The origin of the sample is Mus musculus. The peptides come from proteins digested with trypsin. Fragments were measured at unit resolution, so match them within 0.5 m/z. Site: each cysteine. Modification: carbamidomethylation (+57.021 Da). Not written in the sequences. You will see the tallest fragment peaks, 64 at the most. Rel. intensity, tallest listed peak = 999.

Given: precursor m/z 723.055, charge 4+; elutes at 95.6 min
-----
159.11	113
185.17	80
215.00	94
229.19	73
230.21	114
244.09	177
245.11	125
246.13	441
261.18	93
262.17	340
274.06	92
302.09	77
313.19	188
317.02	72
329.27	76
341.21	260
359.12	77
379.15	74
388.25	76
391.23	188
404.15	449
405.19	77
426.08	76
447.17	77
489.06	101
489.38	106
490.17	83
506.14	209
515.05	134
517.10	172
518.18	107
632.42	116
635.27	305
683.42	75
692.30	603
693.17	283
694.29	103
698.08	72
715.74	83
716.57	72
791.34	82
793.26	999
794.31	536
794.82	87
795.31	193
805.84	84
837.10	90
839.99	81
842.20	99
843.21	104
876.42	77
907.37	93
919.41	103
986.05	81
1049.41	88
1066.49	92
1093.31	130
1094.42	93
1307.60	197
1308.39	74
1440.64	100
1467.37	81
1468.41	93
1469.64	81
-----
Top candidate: SGVCIPDQYKCN(+0.98)GEVDCITGEDESR
Est. probability: 70%
Identified fragments: 244.09 (b3); 262.17 (y2); 391.23 (y3); 404.15 (b4); 405.19 (b4 iso1); 506.14 (y4); 517.10 (b5); 635.27 (y5); 692.30 (y6); 693.17 (y6 iso1); 791.34 (y14 2+); 793.26 (y7); 794.31 (y7 iso1); 1049.41 (y9-NH3 or b18 2+); 1066.49 (y9)